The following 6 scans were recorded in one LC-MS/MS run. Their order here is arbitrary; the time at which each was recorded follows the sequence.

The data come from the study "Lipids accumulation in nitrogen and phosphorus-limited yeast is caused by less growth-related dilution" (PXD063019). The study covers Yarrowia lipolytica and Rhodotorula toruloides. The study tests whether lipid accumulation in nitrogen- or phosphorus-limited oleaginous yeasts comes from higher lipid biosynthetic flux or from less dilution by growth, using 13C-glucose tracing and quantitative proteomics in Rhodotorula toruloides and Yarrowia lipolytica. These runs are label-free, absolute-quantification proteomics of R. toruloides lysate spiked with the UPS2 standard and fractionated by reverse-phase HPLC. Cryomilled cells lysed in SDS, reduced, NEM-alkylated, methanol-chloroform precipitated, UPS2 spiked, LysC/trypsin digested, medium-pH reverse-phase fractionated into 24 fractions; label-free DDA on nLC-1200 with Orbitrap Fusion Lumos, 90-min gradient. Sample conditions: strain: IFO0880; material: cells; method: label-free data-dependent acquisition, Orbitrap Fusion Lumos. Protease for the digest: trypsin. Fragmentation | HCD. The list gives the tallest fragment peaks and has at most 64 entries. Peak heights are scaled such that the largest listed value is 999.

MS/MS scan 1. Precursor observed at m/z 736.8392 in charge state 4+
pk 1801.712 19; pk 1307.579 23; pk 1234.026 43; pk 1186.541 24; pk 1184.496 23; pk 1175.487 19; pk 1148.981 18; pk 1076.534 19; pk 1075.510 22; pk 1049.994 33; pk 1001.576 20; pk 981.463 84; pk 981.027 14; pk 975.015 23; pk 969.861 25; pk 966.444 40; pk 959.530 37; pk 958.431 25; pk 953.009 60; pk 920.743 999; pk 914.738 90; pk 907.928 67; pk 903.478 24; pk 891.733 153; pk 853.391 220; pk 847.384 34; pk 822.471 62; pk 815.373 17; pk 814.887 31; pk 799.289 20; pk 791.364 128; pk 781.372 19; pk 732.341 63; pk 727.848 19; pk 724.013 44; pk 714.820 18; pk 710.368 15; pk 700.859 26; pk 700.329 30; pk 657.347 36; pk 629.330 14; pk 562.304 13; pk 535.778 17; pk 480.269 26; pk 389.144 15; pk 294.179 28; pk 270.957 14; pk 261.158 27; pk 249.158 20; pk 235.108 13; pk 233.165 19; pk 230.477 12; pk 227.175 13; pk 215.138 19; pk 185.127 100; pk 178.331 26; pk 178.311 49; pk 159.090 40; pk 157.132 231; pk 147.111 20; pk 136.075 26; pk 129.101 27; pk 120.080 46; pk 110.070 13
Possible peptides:
* ALSDWSDAHFWC[Nethylmaleimide]SPEQHGTVTAVFK: 0.99
Assigned peaks:
pk 1801.712 19 [none]; pk 1307.579 23 [none]; pk 1234.026 43 [none]; pk 1186.541 24 [y20²⁺]; pk 1184.496 23 [none]; pk 1175.487 19 [none]; pk 1148.981 18 [none]; pk 1076.534 19 [none]; pk 1075.510 22 [none]; pk 1049.994 33 [y17²⁺]; pk 1001.576 20 [none]; pk 981.463 84 [y16²⁺]; pk 981.027 14 [none]; pk 975.015 23 [none]; pk 969.861 25 [none]; pk 966.444 40 [none]; pk 959.530 37 [y9]; pk 958.431 25 [y24³⁺]; pk 953.009 60 [none]; pk 920.743 999 [y23³⁺]; pk 914.738 90 [none]; pk 907.928 67 [y15²⁺]; pk 903.478 24 [none]; pk 891.733 153 [y22³⁺]; pk 853.391 220 [y21³⁺]; pk 847.384 34 [none]; pk 822.471 62 [y8]; pk 815.373 17 [none]; pk 814.887 31 [y14²⁺]; pk 799.289 20 [none]; pk 791.364 128 [y20³⁺]; pk 781.372 19 [none]; pk 732.341 63 [prec-H2O⁴⁺]; pk 727.848 19 [none]; pk 724.013 44 [y18³⁺]; pk 714.820 18 [none]; pk 710.368 15 [none]; pk 700.859 26 [y13²⁺]; pk 700.329 30 [y17³⁺]; pk 657.347 36 [y12²⁺]; pk 629.330 14 [none]; pk 562.304 13 [none]; pk 535.778 17 [none]; pk 480.269 26 [y9²⁺]; pk 389.144 15 [int SDW]; pk 294.179 28 [y2]; pk 270.957 14 [none]; pk 261.158 27 [none]; pk 249.158 20 [none]; pk 235.108 13 [none]; pk 233.165 19 [none]; pk 230.477 12 [none]; pk 227.175 13 [none]; pk 215.138 19 [none]; pk 185.127 100 [b2]; pk 178.331 26 [none]; pk 178.311 49 [none]; pk 159.090 40 [immonium W]; pk 157.132 231 [a2]; pk 147.111 20 [y1]; pk 136.075 26 [none]; pk 129.101 27 [y1-H2O]; pk 120.080 46 [immonium F]; pk 110.070 13 [immonium H]
Elution time: 80.4 minutes

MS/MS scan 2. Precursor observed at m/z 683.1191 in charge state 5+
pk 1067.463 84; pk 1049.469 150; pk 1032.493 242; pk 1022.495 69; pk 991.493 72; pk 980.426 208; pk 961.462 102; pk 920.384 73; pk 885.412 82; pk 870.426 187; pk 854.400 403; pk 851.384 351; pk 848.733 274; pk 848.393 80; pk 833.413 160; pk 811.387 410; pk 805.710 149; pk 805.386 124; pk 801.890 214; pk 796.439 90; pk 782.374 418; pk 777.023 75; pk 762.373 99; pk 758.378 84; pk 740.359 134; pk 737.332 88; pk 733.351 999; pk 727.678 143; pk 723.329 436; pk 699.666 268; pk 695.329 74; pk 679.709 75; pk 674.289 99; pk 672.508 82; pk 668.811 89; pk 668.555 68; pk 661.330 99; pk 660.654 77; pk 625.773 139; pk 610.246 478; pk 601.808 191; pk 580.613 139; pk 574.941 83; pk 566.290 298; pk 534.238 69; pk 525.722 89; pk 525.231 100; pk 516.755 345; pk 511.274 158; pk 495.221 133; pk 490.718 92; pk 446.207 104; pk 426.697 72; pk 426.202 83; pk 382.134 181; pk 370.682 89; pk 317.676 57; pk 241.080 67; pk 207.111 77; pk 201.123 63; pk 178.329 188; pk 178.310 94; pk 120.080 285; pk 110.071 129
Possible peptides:
* DEHIDLQESFTDLEHSANQAVAQANHHQAR: 0.99
Assigned peaks:
pk 1067.463 84 [b9]; pk 1049.469 150 [b9-H2O]; pk 1032.493 242 [y9]; pk 1022.495 69 [none]; pk 991.493 72 [y18²⁺]; pk 980.426 208 [b8]; pk 961.462 102 [y8]; pk 920.384 73 [none]; pk 885.412 82 [none]; pk 870.426 187 [y16²⁺]; pk 854.400 403 [y23³⁺]; pk 851.384 351 [b7]; pk 848.733 274 [none]; pk 848.393 80 [none]; pk 833.413 160 [y7]; pk 811.387 410 [y22³⁺]; pk 805.710 149 [none]; pk 805.386 124 [none]; pk 801.890 214 [y15²⁺]; pk 796.439 90 [none]; pk 782.374 418 [y21³⁺]; pk 777.023 75 [none]; pk 762.373 99 [y6]; pk 758.378 84 [y14²⁺]; pk 740.359 134 [none]; pk 737.332 88 [b19³⁺]; pk 733.351 999 [y20³⁺]; pk 727.678 143 [none]; pk 723.329 436 [b6]; pk 699.666 268 [y19³⁺]; pk 695.329 74 [a6]; pk 679.709 75 [prec-NH3⁵⁺]; pk 674.289 99 [none]; pk 672.508 82 [none]; pk 668.811 89 [none]; pk 668.555 68 [none]; pk 661.330 99 [y18³⁺]; pk 660.654 77 [none]; pk 625.773 139 [none]; pk 610.246 478 [b5]; pk 601.808 191 [y11²⁺]; pk 580.613 139 [y16³⁺]; pk 574.941 83 [none]; pk 566.290 298 [y10²⁺]; pk 534.238 69 [b9²⁺]; pk 525.722 89 [b9-NH3²⁺]; pk 525.231 100 [b9-H2O²⁺]; pk 516.755 345 [y9²⁺]; pk 511.274 158 [y4]; pk 495.221 133 [b4]; pk 490.718 92 [b8²⁺]; pk 446.207 104 [none]; pk 426.697 72 [none]; pk 426.202 83 [b7²⁺]; pk 382.134 181 [b3]; pk 370.682 89 [none]; pk 317.676 57 [none]; pk 241.080 67 [none]; pk 207.111 77 [none]; pk 201.123 63 [none]; pk 178.329 188 [none]; pk 178.310 94 [none]; pk 120.080 285 [immonium F]; pk 110.071 129 [immonium H]
Elution time: 72.5 minutes

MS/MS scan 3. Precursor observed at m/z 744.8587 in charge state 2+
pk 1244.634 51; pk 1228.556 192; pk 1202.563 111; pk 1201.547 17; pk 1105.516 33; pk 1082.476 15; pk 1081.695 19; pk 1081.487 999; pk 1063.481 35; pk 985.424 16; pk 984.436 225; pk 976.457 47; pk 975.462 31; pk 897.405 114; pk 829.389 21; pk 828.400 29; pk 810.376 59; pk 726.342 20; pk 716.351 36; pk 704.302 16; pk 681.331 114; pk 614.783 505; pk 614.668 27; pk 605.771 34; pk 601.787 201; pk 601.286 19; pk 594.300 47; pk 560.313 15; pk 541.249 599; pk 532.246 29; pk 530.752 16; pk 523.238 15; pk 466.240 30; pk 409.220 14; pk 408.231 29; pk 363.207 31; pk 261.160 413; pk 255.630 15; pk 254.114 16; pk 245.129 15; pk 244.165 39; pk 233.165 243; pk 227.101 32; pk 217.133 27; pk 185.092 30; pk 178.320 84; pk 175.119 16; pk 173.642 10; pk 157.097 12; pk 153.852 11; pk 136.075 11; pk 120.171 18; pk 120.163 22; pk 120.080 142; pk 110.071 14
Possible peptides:
* LFFPSSESGAGSFR: 0.99
Assigned peaks:
pk 1244.634 51 [none]; pk 1228.556 192 [y12]; pk 1202.563 111 [none]; pk 1201.547 17 [none]; pk 1105.516 33 [none]; pk 1082.476 15 [none]; pk 1081.695 19 [none]; pk 1081.487 999 [y11]; pk 1063.481 35 [y11-H2O]; pk 985.424 16 [none]; pk 984.436 225 [y10]; pk 976.457 47 [none]; pk 975.462 31 [none]; pk 897.405 114 [y9]; pk 829.389 21 [none]; pk 828.400 29 [none]; pk 810.376 59 [y8]; pk 726.342 20 [none]; pk 716.351 36 [none]; pk 704.302 16 [none]; pk 681.331 114 [y7]; pk 614.783 505 [y12²⁺]; pk 614.668 27 [none]; pk 605.771 34 [none]; pk 601.787 201 [none]; pk 601.286 19 [none]; pk 594.300 47 [y6]; pk 560.313 15 [none]; pk 541.249 599 [y11²⁺]; pk 532.246 29 [y11-H2O²⁺]; pk 530.752 16 [none]; pk 523.238 15 [none]; pk 466.240 30 [y4]; pk 409.220 14 [y3]; pk 408.231 29 [b3]; pk 363.207 31 [none]; pk 261.160 413 [b2]; pk 255.630 15 [none]; pk 254.114 16 [none]; pk 245.129 15 [int FP]; pk 244.165 39 [none]; pk 233.165 243 [a2]; pk 227.101 32 [none]; pk 217.133 27 [int FP-CO]; pk 185.092 30 [int PS]; pk 178.320 84 [none]; pk 175.119 16 [y1]; pk 173.642 10 [none]; pk 157.097 12 [int PS-CO]; pk 153.852 11 [none]; pk 136.075 11 [none]; pk 120.171 18 [none]; pk 120.163 22 [none]; pk 120.080 142 [immonium F]; pk 110.071 14 [none]
Elution time: 64.2 minutes

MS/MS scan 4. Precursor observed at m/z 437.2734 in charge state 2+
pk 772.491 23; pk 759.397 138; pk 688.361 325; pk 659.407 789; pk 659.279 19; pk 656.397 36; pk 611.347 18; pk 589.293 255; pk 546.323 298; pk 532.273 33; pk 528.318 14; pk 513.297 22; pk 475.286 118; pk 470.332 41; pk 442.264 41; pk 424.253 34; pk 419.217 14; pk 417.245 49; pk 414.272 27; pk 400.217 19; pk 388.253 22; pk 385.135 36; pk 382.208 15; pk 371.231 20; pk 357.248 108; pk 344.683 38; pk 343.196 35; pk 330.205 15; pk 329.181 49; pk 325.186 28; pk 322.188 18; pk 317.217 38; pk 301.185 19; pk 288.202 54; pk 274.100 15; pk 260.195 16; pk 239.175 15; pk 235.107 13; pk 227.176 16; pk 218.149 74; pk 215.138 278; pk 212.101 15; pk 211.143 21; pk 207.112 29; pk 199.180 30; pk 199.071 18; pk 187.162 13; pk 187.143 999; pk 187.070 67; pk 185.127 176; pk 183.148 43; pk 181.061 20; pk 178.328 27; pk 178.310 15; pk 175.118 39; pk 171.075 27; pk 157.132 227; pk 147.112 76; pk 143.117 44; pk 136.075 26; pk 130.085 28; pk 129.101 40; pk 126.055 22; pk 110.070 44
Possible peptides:
* TLLASAVAK: 0.99
Assigned peaks:
pk 772.491 23 [y8]; pk 759.397 138 [none]; pk 688.361 325 [none]; pk 659.407 789 [y7]; pk 659.279 19 [none]; pk 656.397 36 [b7]; pk 611.347 18 [none]; pk 589.293 255 [none]; pk 546.323 298 [y6]; pk 532.273 33 [none]; pk 528.318 14 [y6-H2O]; pk 513.297 22 [none]; pk 475.286 118 [y5]; pk 470.332 41 [none]; pk 442.264 41 [none]; pk 424.253 34 [none]; pk 419.217 14 [none]; pk 417.245 49 [none]; pk 414.272 27 [none]; pk 400.217 19 [none]; pk 388.253 22 [y4]; pk 385.135 36 [none]; pk 382.208 15 [none]; pk 371.231 20 [y4-NH3]; pk 357.248 108 [none]; pk 344.683 38 [none]; pk 343.196 35 [int LASA]; pk 330.205 15 [y7²⁺]; pk 329.181 49 [int ASAV]; pk 325.186 28 [none]; pk 322.188 18 [none]; pk 317.217 38 [y3]; pk 301.185 19 [none]; pk 288.202 54 [none]; pk 274.100 15 [none]; pk 260.195 16 [none]; pk 239.175 15 [none]; pk 235.107 13 [none]; pk 227.176 16 [int LL]; pk 218.149 74 [y2]; pk 215.138 278 [b2]; pk 212.101 15 [none]; pk 211.143 21 [none]; pk 207.112 29 [none]; pk 199.180 30 [int LL-CO]; pk 199.071 18 [none]; pk 187.162 13 [none]; pk 187.143 999 [a2]; pk 187.070 67 [none]; pk 185.127 176 [none]; pk 183.148 43 [none]; pk 181.061 20 [none]; pk 178.328 27 [none]; pk 178.310 15 [none]; pk 175.118 39 [none]; pk 171.075 27 [none]; pk 157.132 227 [none]; pk 147.112 76 [y1]; pk 143.117 44 [none]; pk 136.075 26 [none]; pk 130.085 28 [y1-NH3]; pk 129.101 40 [y1-H2O]; pk 126.055 22 [none]; pk 110.070 44 [none]
Looks chimeric with: LAVGDELR/2 at m/z 436.75, with y1 175.118, b2 185.127, y2 288.202, y3 417.245, y4 532.273, y5 589.293, y6 688.361, y7 759.397
Elution time: 40.8 minutes

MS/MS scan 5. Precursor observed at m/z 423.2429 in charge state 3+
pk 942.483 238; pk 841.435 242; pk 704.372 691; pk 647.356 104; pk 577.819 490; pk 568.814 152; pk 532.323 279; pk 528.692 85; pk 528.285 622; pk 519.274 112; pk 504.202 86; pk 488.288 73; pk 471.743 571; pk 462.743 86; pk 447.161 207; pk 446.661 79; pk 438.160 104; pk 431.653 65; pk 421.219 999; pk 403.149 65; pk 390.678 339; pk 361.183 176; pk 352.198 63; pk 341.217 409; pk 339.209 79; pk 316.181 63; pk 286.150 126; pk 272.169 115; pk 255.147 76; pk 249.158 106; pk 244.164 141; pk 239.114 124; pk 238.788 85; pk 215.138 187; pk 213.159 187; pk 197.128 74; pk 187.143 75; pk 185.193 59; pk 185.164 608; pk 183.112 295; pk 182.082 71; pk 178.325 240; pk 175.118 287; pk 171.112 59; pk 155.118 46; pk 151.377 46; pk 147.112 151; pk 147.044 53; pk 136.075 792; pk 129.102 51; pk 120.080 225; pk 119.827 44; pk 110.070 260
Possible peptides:
* IVLTHGDLFPR: 0.99
Assigned peaks:
pk 942.483 238 [y8]; pk 841.435 242 [y7]; pk 704.372 691 [y6]; pk 647.356 104 [y5]; pk 577.819 490 [y10²⁺]; pk 568.814 152 [y10-H2O²⁺]; pk 532.323 279 [y4]; pk 528.692 85 [none]; pk 528.285 622 [y9²⁺]; pk 519.274 112 [none]; pk 504.202 86 [none]; pk 488.288 73 [none]; pk 471.743 571 [y8²⁺]; pk 462.743 86 [none]; pk 447.161 207 [none]; pk 446.661 79 [none]; pk 438.160 104 [none]; pk 431.653 65 [none]; pk 421.219 999 [y7²⁺]; pk 403.149 65 [none]; pk 390.678 339 [none]; pk 361.183 176 [none]; pk 352.198 63 [int LTH]; pk 341.217 409 [none]; pk 339.209 79 [none]; pk 316.181 63 [none]; pk 286.150 126 [none]; pk 272.169 115 [y2]; pk 255.147 76 [y2-NH3]; pk 249.158 106 [none]; pk 244.164 141 [none]; pk 239.114 124 [int TH]; pk 238.788 85 [none]; pk 215.138 187 [int LT]; pk 213.159 187 [b2]; pk 197.128 74 [int LT-H2O]; pk 187.143 75 [int LT-CO]; pk 185.193 59 [none]; pk 185.164 608 [a2]; pk 183.112 295 [none]; pk 182.082 71 [none]; pk 178.325 240 [none]; pk 175.118 287 [y1]; pk 171.112 59 [none]; pk 155.118 46 [none]; pk 151.377 46 [none]; pk 147.112 151 [none]; pk 147.044 53 [none]; pk 136.075 792 [none]; pk 129.102 51 [none]; pk 120.080 225 [immonium F]; pk 119.827 44 [none]; pk 110.070 260 [immonium H]
Elution time: 56.5 minutes

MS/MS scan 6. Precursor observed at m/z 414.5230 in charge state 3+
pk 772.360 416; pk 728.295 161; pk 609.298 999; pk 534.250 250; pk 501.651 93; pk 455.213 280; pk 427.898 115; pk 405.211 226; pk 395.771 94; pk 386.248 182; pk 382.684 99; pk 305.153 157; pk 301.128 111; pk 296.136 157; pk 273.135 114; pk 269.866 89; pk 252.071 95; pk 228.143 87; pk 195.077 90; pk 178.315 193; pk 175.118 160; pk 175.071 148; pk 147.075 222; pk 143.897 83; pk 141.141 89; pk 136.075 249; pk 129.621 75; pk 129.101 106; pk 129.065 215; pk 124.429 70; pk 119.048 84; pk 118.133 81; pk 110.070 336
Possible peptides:
* SSSAHYPSYSR: 0.98
Assigned peaks:
pk 772.360 416 [y6]; pk 728.295 161 [none]; pk 609.298 999 [y5]; pk 534.250 250 [y9²⁺]; pk 501.651 93 [none]; pk 455.213 280 [y7²⁺]; pk 427.898 115 [none]; pk 405.211 226 [none]; pk 395.771 94 [none]; pk 386.248 182 [none]; pk 382.684 99 [none]; pk 305.153 157 [y5²⁺]; pk 301.128 111 [int HY]; pk 296.136 157 [int SAH]; pk 273.135 114 [int HY-CO]; pk 269.866 89 [none]; pk 252.071 95 [none]; pk 228.143 87 [none]; pk 195.077 90 [none]; pk 178.315 193 [none]; pk 175.118 160 [y1]; pk 175.071 148 [b2]; pk 147.075 222 [a2]; pk 143.897 83 [none]; pk 141.141 89 [none]; pk 136.075 249 [immonium Y]; pk 129.621 75 [none]; pk 129.101 106 [none]; pk 129.065 215 [none]; pk 124.429 70 [none]; pk 119.048 84 [none]; pk 118.133 81 [none]; pk 110.070 336 [immonium H]
Elution time: 18.8 minutes